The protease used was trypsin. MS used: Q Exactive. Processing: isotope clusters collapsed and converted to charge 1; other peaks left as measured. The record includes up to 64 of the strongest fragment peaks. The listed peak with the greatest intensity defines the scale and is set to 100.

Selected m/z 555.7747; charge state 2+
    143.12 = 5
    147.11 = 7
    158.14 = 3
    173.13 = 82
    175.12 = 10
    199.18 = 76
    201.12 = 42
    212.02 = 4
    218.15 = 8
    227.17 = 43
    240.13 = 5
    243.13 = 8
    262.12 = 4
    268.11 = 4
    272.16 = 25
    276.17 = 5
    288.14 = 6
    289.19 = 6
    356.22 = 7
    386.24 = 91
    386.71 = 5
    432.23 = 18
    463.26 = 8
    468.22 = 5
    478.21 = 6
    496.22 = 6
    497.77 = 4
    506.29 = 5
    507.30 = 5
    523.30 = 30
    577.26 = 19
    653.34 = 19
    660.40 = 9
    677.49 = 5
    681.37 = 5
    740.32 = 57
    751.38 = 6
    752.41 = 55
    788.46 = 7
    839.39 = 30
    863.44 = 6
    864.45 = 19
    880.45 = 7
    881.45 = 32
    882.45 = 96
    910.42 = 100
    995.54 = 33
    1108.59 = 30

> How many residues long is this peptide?
A total of 10 residues.

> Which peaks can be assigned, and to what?
175.12: y1, 577.26: y5, 740.32: y6, 839.39: y7, 910.42: y8, 201.12: b2, 272.16: b3, 173.13: a2

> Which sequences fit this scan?
#1 TVAVYSEADR 0.99

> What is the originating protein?
Methylcrotonoyl-CoA carboxylase subunit alpha, mitochondrial (MCCC1, Q96RQ3), residues 75 to 84.

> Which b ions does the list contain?
b2 and b3.

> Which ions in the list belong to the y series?
y1, y5, y6, y7 and y8.

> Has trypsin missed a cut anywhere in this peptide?
No site was missed.